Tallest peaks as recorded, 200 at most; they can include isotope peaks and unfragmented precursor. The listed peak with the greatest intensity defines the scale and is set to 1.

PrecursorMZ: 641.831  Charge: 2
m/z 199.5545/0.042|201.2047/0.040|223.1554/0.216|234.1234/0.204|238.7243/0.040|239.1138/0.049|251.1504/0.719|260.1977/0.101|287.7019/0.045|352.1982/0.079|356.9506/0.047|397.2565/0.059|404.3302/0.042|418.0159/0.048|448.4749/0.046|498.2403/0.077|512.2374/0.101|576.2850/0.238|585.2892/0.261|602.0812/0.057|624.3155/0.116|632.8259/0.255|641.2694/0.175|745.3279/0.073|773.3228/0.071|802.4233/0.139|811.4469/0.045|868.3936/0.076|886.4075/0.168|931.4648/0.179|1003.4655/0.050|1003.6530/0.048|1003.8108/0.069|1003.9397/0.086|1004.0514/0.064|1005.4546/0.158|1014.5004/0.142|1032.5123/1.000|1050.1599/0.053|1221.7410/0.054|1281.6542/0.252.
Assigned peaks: a2 223.1554; int. HT 239.1138; b2 251.1504; y2 260.1977; b3 352.1982; y3 397.2565; b8 2+ 512.2374; y9-H2O 2+ 576.2850; y9 2+ 585.2892; precursor-H2O 2+ 632.8259; y6 802.4233; b7-H2O 868.3936; b7 886.4075; y7 931.4648; b8-H2O 1005.4546; y8-H2O 1014.5004; y8 1032.5123
Candidate peptides:
#1 LHTEYNQHIK, 99%
Modified residues: none; Molecular formula: C57H87N17O17; Theoretical neutral mass: 1281.6466 Da; Intensity explained: 68%; Bond coverage: 6 of 9; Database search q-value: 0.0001; From protein: Nucleoporin NIC96 (NIC96, P34077); Protein positions: 390-399; Protein's organism: Saccharomyces cerevisiae; Measured neutral mass: 1281.647 Da; Residues whose order the peaks leave open: Y5-Q7, I9-K10

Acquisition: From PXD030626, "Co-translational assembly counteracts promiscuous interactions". Sample source (organism): Saccharomyces cerevisiae. Experimental condition: material: affinity pull-down eluate. The protein sample was treated with trypsin for digestion. Tandem mass spectra were obtained on Orbitrap Fusion Lumos. Multiply charged fragments may be listed at their singly charged m/z, since the data were charge-deconvoluted.